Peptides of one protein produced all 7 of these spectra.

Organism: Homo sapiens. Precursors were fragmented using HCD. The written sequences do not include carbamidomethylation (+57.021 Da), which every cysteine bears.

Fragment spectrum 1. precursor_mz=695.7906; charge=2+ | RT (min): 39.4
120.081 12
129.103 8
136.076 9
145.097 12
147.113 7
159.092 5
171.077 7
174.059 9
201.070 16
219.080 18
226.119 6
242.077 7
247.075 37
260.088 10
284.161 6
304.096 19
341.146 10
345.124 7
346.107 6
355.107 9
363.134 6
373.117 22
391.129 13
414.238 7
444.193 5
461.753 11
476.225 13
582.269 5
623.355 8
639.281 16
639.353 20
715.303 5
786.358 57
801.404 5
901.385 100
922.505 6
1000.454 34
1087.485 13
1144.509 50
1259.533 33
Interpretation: MDGSVDFYRDW
Posterior probability: 99%
Fragment assignments: 476.225 = y3, 786.358 = y5, 901.385 = y6, 1000.454 = y7, 1087.485 = y8, 1144.509 = y9, 1259.533 = y10, 247.075 = b2, 304.096 = b3, 391.129 = b4, 373.117 = b4-H2O, 219.080 = a2, 363.134 = a4, 242.077 = internal DGS-H2O, 260.088 = internal DGS, 582.269 = internal DFYR, 120.081 = immonium F, 136.076 = immonium Y, 159.092 = immonium W

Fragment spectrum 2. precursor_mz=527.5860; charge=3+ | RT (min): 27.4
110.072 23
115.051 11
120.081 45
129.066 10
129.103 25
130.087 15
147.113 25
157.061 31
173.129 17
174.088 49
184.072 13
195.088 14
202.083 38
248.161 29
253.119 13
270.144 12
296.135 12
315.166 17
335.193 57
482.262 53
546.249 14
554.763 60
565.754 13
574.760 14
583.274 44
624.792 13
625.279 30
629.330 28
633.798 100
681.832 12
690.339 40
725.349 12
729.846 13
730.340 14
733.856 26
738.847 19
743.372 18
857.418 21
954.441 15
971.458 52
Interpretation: NSLTGHNNNFFSTK
Posterior probability: 99%
Fragment assignments: 147.113 = y1, 248.161 = y2, 335.193 = y3, 482.262 = y4, 629.330 = y5, 743.372 = y6, 857.418 = y7, 971.458 = y8, 554.763 = y9²⁺, 583.274 = y10²⁺, 633.798 = y11²⁺, 690.339 = y12²⁺, 733.856 = y13²⁺, 202.083 = b2, 315.166 = b3, 129.103 = y1-H2O, 130.087 = y1-NH3, 954.441 = y8-NH3, 546.249 = y9-NH3²⁺, 574.760 = y10-NH3²⁺, 624.792 = y11-H2O²⁺, 625.279 = y11-NH3²⁺, 681.832 = y12-NH3²⁺, 184.072 = b2-H2O, 174.088 = a2, 195.088 = internal GH, 296.135 = internal TGH, 110.072 = immonium H, 120.081 = immonium F

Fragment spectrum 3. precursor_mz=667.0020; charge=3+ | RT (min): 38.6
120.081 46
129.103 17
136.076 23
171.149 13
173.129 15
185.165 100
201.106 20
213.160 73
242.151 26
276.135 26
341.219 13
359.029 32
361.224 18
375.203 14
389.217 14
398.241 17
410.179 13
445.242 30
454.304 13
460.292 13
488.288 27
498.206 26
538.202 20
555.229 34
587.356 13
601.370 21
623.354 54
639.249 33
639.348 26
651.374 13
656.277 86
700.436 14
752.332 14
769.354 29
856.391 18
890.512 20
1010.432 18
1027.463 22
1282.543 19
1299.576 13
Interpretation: LVLGAFVGGSAGNSLTGHNNN
Posterior probability: 99%
Fragment assignments: 498.206 = y4, 555.229 = y5, 656.277 = y6, 769.354 = y7, 856.391 = y8, 1027.463 = y10, 1299.576 = y14, 213.160 = b2, 454.304 = b5, 601.370 = b6, 700.436 = b7, 538.202 = y5-NH3, 639.249 = y6-NH3, 752.332 = y7-NH3, 1010.432 = y10-NH3, 1282.543 = y14-NH3, 185.165 = a2, 242.151 = internal LGA, 276.135 = internal GAF, 341.219 = internal VLGA, 375.203 = internal GAFV, 389.217 = internal LGAF, 410.179 = internal TGHN, 120.081 = immonium F

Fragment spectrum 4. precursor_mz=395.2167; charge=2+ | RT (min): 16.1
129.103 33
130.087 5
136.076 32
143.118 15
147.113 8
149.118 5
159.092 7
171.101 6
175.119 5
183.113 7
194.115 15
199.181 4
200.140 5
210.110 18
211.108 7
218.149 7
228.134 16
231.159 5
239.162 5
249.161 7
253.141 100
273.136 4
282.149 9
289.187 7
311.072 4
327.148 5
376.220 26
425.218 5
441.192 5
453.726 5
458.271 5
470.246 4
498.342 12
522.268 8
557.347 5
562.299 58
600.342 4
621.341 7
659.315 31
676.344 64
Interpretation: INWSAAK
Posterior probability: 99%
Fragment assignments: 147.113 = y1, 218.149 = y2, 289.187 = y3, 376.220 = y4, 562.299 = y5, 676.344 = y6, 228.134 = b2, 129.103 = y1-H2O, 130.087 = y1-NH3, 273.136 = y5-NH3²⁺, 659.315 = y6-NH3, 211.108 = b2-NH3, 200.140 = a2, 159.092 = immonium W

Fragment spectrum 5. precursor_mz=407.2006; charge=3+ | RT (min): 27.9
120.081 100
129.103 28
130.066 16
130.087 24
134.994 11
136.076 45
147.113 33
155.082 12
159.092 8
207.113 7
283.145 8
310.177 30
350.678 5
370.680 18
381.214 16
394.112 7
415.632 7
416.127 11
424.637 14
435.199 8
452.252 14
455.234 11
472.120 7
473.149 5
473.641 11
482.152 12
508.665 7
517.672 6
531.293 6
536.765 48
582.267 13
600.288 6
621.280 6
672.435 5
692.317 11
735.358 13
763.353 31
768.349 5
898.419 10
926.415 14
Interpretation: FYRDWAAYK
Posterior probability: 99%
Fragment assignments: 147.113 = y1, 310.177 = y2, 381.214 = y3, 452.252 = y4, 455.234 = y7²⁺, 536.765 = y8²⁺, 582.267 = b4, 768.349 = b5, 129.103 = y1-H2O, 130.087 = y1-NH3, 283.145 = a2, 435.199 = internal YRD, 621.280 = internal YRDW, 120.081 = immonium F, 136.076 = immonium Y, 159.092 = immonium W

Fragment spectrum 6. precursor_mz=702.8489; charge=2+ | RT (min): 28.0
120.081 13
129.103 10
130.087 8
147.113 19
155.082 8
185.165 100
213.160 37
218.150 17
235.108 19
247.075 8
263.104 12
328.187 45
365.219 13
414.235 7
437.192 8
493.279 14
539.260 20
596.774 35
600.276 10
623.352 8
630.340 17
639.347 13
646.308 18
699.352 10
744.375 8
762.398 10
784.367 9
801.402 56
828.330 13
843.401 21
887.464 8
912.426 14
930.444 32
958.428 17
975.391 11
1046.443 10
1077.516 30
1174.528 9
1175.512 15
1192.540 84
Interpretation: LVDFEGNHQFAK
Posterior probability: 99%
Fragment assignments: 147.113 = y1, 218.150 = y2, 365.219 = y3, 493.279 = y4, 630.340 = y5, 744.375 = y6, 801.402 = y7, 930.444 = y8, 1077.516 = y9, 539.260 = y9²⁺, 1192.540 = y10, 596.774 = y10²⁺, 646.308 = y11²⁺, 213.160 = b2, 328.187 = b3, 912.426 = b8, 129.103 = y1-H2O, 130.087 = y1-NH3, 1174.528 = y10-H2O, 1175.512 = y10-NH3, 185.165 = a2, 235.108 = internal DF-CO, 263.104 = internal DF, 437.192 = internal GNHQ, 120.081 = immonium F

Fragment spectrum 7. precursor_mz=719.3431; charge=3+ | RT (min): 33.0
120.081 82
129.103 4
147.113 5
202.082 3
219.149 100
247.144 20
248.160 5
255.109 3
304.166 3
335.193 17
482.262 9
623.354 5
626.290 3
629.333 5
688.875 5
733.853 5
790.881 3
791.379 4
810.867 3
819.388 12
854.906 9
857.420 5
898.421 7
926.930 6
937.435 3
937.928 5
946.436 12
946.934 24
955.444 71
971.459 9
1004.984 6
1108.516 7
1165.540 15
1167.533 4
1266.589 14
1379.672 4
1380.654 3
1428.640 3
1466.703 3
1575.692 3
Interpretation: FVGGSAGNSLTGHNNNFFSTK
Posterior probability: 99%
Fragment assignments: 147.113 = y1, 248.160 = y2, 335.193 = y3, 482.262 = y4, 629.333 = y5, 857.420 = y7, 971.459 = y8, 1108.516 = y9, 1165.540 = y10, 1266.589 = y11, 1379.672 = y12, 1466.703 = y13, 733.853 = y13²⁺, 790.881 = y14²⁺, 819.388 = y15²⁺, 854.906 = y16²⁺, 898.421 = y17²⁺, 926.930 = y18²⁺, 955.444 = y19²⁺, 1004.984 = y20²⁺, 247.144 = b2, 304.166 = b3, 129.103 = y1-H2O, 810.867 = y15-NH3²⁺, 946.934 = y19-NH3²⁺, 219.149 = a2, 202.082 = internal NS, 120.081 = immonium F, 791.379 = y14²⁺ 13C

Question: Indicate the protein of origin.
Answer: Ficolin-1 (FCN1, O00602).

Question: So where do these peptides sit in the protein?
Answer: MDGSVDFYRDW (162-172), FYRDWAAYK (168-176), LVDFEGNHQFAK (208-219), LVLGAFVGGSAGNSLTGHNNN (234-254), FVGGSAGNSLTGHNNNFFSTK (239-259), NSLTGHNNNFFSTK (246-259), INWSAAK (304-310).

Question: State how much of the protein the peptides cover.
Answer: The sequence coverage is 60 of 326 residues, equal to 18%.